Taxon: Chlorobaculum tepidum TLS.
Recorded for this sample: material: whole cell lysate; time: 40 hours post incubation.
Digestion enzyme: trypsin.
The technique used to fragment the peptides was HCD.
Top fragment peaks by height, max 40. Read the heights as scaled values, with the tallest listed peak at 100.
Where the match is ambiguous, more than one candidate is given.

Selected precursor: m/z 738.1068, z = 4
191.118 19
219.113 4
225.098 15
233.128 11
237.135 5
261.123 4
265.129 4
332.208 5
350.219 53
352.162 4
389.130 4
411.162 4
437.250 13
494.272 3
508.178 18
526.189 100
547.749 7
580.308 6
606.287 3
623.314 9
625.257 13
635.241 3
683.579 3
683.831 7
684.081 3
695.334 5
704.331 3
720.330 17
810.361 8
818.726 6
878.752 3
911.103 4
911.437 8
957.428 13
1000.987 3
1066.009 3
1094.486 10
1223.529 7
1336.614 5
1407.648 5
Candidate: AFPYQNVEHETLLALEHFDDEYIR (0.90)
Modified residues: none | Theoretical neutral mass: 2948.3981 Da | Backbone bonds with an ion: 11 of 23 | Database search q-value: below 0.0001 | Protein: Oxidoreductase, FAD-binding (CT1139, Q8KDB5) | Residues: 370-393 | Protein's organism: Chlorobaculum tepidum | Measured neutral mass: 2948.398 Da | Order not shown by the fragments: A1-F2, Y4-E8, H9-L13, E21-R24
Identified fragments:
191.118 → a2
219.113 → b2
547.749 → y8^2+
580.308 → y4
683.579 → y22^4+
683.831 → y22^4+ isotope
684.081 → y22^4+ 2nd isotope
695.334 → y5
704.331 → y11^2+
810.361 → y6
878.752 → y21^3+
911.103 → y22^3+
911.437 → y22^3+ isotope
957.428 → y7
1000.987 → y16^2+
1094.486 → y8
1223.529 → y9
1336.614 → y10
1407.648 → y11